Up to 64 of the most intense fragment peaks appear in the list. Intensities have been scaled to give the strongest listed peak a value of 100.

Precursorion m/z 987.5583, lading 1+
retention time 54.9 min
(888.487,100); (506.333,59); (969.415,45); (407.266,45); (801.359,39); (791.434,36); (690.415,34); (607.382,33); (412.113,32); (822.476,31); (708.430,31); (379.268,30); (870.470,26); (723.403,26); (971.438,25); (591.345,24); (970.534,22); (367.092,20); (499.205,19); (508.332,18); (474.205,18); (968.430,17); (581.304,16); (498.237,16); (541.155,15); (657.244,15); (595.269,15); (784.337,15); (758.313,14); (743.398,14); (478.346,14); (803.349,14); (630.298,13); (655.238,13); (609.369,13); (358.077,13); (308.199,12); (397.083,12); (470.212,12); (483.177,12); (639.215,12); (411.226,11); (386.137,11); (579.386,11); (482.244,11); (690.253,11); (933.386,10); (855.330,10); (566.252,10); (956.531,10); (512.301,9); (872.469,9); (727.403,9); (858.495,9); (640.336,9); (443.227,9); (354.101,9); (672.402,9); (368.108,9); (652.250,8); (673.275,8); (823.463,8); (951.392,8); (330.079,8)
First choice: VPPLVTTNF
Reliability: high
Next best: n/a
Modifications: none; Formula: C47H74N10O13; Mass error: +7.4 ppm; Backbone bonds with an ion: 7 of 8; Organism: Homo sapiens; Order not fixed by the main ion series: P3-L4
Peak labels:
308.199	internal-PPL
379.268	a4
407.266	b4
478.346	a5
506.333	b5
579.386	a6
607.382	b6
609.369	internal-PPLVTT
690.415	b7-H2O
708.430	b7
791.434	y7
822.476	b8
870.470	y8-H2O
888.487	y8
970.534	p-NH3

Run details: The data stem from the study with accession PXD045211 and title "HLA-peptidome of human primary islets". Sample: Homo sapiens. The peptides were analyzed without enzymatic digestion. Instrument = timsTOF SCP.